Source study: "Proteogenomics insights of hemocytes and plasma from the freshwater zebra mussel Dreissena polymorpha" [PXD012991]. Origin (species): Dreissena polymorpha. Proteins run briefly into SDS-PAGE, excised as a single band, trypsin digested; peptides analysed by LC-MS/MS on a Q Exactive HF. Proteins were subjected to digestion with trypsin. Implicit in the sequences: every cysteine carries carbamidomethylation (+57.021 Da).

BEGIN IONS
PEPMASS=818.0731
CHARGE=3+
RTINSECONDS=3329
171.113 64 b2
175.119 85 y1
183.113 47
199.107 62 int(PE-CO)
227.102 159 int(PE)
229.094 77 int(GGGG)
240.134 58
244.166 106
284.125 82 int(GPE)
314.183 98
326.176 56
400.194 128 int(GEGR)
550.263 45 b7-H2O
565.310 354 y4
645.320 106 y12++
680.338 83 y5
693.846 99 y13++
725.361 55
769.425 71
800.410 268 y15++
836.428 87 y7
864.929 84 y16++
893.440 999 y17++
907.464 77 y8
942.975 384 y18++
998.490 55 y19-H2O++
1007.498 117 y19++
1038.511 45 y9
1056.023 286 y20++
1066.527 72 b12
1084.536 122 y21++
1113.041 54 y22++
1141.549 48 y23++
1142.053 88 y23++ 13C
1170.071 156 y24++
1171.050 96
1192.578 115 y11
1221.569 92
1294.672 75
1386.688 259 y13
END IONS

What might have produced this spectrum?
LGGGGPEVGEGRPPPGMAGVDIYNR
Certainty: 99%

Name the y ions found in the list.
y1, y4, y5, y7, y8, y9, y11, y12, y13, y15, y16, y17, y18, y19, y20, y21, y22, y23 and y24.